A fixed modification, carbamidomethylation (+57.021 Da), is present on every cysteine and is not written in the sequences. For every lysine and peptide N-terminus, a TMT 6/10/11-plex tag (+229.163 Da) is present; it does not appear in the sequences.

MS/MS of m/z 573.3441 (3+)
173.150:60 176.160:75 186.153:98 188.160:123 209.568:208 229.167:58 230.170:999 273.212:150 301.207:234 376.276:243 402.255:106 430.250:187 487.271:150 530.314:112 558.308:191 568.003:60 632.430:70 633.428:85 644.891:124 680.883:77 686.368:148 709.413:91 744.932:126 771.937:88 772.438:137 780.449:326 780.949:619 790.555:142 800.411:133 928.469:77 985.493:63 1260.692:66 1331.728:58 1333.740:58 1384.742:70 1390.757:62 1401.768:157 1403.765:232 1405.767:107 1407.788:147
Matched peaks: tag ion 230.170; a1 273.212; b1 301.207; y1 376.276; a2 402.255; b2 430.250; b3 487.271; a4 530.314; b4 558.308; y8^2 644.891; b5 686.368; y9^2 709.413; y3 790.555; b6 800.411; b7 928.469; b8 985.493
Ranked matches: {"AEGAQNQGKK": "99%"}
Share of listed intensity explained: 50%; Bond coverage: 9 of 9; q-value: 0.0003; Taxon: Homo sapiens; Residues whose order the peaks leave open: none

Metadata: This sample is of Homo sapiens origin. Sample conditions: run type: fraction series; material: cells; fraction: 5. Proteins were subjected to digestion with trypsin. The measurements used Q Exactive HF as the mass spectrometer and HCD for fragmentation.